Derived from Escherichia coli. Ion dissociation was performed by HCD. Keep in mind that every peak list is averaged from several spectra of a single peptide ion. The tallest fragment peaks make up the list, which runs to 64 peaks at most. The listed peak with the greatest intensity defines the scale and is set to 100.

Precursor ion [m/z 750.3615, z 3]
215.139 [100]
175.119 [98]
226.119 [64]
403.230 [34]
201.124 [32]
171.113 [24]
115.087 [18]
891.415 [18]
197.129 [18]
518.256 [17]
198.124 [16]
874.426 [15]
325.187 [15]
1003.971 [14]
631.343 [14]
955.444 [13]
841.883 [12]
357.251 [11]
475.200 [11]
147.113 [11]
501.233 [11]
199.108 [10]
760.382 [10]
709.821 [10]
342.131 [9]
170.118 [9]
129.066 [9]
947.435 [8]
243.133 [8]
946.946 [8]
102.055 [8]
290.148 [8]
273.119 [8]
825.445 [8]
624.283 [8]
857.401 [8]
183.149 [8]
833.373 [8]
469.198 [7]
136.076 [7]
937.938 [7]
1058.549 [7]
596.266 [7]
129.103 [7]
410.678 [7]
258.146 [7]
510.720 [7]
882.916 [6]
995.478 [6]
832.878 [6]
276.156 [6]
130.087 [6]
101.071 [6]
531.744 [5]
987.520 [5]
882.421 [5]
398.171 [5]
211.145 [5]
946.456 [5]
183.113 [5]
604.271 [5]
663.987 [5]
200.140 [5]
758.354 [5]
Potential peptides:
1. EIPQVAGSLEEALNELDLDR + a potassium ion in place of a proton (+37.956 Da) (site open) | secure
Fragment ions: Imm-Q 101.071, a1 102.055, internal-AG 129.066, internal-VA 171.113, y1 175.119, internal-SL-H2O 183.113, internal-IP-CO 183.149, internal-PQ-CO 198.124, internal-SL 201.124, internal-IP 211.145, a2 215.139, internal-PQ 226.119, b2 243.133, internal-GSL 258.146, y2-NH3 273.119, y2 290.148, internal-PQV 325.187, y3 403.230, y4-NH3 501.233, y4 518.256, y5 631.343, y6 760.382, y15-H2O^2 832.878, y15-NH3^2 833.373, y15^2 841.883, y7-NH3 857.401, y7 874.426, y16-H2O^2 882.421, y16-NH3^2 882.916, y16^2 891.415, y17-NH3^2 946.946, y17-NH3^2 isotope 947.435, y17^2 955.444, y8 987.520, y18^2 1003.971, y9 1058.549